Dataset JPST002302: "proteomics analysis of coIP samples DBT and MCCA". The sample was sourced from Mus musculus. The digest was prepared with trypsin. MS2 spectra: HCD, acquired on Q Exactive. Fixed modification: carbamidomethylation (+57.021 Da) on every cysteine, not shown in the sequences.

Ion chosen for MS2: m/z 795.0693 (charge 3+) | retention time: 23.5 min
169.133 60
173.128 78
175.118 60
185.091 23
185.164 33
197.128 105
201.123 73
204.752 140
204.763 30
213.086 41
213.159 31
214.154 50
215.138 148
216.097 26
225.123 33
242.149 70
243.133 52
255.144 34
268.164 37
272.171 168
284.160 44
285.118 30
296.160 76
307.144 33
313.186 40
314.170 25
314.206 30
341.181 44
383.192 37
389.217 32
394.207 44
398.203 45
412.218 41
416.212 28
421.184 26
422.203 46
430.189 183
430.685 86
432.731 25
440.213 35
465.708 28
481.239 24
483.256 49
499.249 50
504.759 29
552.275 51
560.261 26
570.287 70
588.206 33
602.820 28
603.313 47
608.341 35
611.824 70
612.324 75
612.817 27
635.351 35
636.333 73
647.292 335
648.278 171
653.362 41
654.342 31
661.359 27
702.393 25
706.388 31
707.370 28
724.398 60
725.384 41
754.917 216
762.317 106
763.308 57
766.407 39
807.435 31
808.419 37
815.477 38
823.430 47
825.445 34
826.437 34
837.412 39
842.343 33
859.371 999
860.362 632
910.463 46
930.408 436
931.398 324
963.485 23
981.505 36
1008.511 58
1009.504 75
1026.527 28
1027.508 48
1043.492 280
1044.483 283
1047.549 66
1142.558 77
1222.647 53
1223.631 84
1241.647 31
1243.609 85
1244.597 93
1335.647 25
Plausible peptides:
1. QIASGPVATGGSITVLAPDSCQPR isolated at M+1 | good, 90%
Formula: C100H168N30O35S
Calculated mass: 2381.2009 Da
Share of listed intensity explained: 56%
Explained peaks: 169.13: internal-PV-CO, 173.13: internal-SI-CO, 175.12: y(1), 185.09: internal-PD-CO, 185.16: internal-VL-CO, 197.13: internal-PV, 201.12: internal-SI, 213.09: internal-PD, 213.16: internal-VL, 214.15: a(2), 215.14: internal-IT, 216.10: internal-ASG, 225.12: b(2)-NH3, 242.15: b(2), 255.14: y(2)-NH3, 268.16: internal-PVA, 272.17: y(2), 296.16: b(3)-NH3, 313.19: b(3), 314.21: internal-ITV, 341.18: internal-SGPV, 383.19: b(4)-NH3, 421.18: y(7)-H2O++, 430.19: y(7)++, 440.21: b(5)-NH3, 465.71: y(8)++, 483.26: internal-PVATGG, 560.26: y(4), 588.21: internal-PDSCQ, 635.35: b(7)-H2O, 636.33: b(7)-NH3, 647.29: y(5), 653.36: b(7), 706.39: b(8)-H2O, 707.37: b(8)-NH3, 724.40: b(8), 762.32: y(6), 807.44: b(9)-H2O, 808.42: b(9)-NH3, 825.45: b(9), 842.34: y(7)-NH3, 859.37: y(7), 930.41: y(8), 963.49: y(19)++, 1008.51: b(12)-H2O, 1026.53: b(12), 1043.49: y(9), 1142.56: y(10), 1222.65: b(14)-H2O, 1223.63: b(14)-NH3, 1243.61: y(11)